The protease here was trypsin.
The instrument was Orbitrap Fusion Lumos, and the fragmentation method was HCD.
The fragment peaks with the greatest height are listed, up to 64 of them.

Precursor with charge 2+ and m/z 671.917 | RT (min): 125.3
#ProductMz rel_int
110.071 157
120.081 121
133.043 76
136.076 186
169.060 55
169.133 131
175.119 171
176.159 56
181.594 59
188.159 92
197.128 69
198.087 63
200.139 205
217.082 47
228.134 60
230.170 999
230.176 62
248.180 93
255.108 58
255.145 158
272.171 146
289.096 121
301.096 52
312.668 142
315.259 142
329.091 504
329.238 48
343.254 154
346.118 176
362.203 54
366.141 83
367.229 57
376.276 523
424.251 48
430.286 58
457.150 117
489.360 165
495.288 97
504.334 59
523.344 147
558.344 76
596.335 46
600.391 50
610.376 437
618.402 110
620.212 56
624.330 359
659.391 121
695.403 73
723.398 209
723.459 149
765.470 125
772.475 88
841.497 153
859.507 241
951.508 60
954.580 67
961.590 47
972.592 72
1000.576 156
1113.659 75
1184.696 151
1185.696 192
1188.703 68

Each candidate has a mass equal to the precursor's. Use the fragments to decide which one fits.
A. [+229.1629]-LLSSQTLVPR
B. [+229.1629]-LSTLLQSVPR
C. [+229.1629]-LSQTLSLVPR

The answer is [+229.1629]-LSQTLSLVPR, option C.

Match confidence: 0.99
Fragment annotation:
  175.119 y1
  272.171 y2
  1000.576 y9
  343.254 b1
  430.286 b2
  558.344 b3
  659.391 b4
  772.475 b5
  859.507 b6
  972.592 b7
  255.145 y2-NH3
  841.497 b6-H2O
  954.580 b7-H2O
  315.259 a1
  230.170 intact tag